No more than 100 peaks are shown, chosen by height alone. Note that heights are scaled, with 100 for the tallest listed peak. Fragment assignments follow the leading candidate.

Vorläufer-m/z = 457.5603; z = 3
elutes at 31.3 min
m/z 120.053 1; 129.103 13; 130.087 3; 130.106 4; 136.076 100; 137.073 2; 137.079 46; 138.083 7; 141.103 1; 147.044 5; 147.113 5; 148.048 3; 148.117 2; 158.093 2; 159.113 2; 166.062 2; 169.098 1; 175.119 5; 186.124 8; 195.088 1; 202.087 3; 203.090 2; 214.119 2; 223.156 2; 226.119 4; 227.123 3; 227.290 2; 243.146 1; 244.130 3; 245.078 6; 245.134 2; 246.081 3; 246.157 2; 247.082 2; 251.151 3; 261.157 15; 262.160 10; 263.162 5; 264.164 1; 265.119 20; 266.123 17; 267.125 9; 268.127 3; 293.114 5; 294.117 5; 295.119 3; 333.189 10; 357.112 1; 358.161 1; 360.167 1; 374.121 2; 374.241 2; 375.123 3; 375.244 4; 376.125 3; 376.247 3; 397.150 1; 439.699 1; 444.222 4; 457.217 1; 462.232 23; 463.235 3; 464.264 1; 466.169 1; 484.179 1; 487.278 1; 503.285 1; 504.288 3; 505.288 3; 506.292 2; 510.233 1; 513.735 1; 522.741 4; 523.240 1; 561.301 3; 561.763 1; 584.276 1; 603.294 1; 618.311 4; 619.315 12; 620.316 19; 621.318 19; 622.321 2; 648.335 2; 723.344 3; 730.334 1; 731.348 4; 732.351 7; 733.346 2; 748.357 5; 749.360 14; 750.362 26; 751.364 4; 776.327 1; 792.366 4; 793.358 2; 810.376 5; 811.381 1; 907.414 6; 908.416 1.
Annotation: [(158.093, "y1-NH3"), (175.119, "y1"), (186.124, "a2"), (214.119, "b2"), (246.157, "y2"), (333.189, "y3"), (397.150, "internal HGSD"), (444.222, "y4-H2O"), (462.232, "y4"), (463.235, "y4 13C"), (464.264, "b4"), (513.735, "y10-H2O^2"), (522.741, "y10^2"), (523.240, "y10^2 13C"), (561.301, "y5"), (648.335, "y6"), (723.344, "b7"), (792.366, "b8-H2O"), (793.358, "b8-NH3"), (810.376, "b8"), (811.381, "b8 13C"), (907.414, "y9"), (908.416, "y9 13C")]
Likeliest peptide: NVIHGSDSVESAR, probability 0.99
PTMs: none
Calculated mass: 1369.6586 Da
Precursor mass error: +0.3 ppm
Cleavages seen: 9 of 12
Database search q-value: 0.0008
Protein match: Nucleoside diphosphate kinase 1 (NDK1, P39207)
Position in protein: 112-124

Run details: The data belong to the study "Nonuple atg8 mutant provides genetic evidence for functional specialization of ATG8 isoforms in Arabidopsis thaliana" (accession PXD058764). Taxon: Arabidopsis thaliana. The sample: strain: Col-0; material: seedlings, 7-day-old; extract: streptavidin pull-down of biotinylated proteins, on-bead trypsin digest. Proteins were cut into peptides with trypsin. The peptide ions were fragmented by HCD; the mass spectrometer was Orbitrap Exploris 480.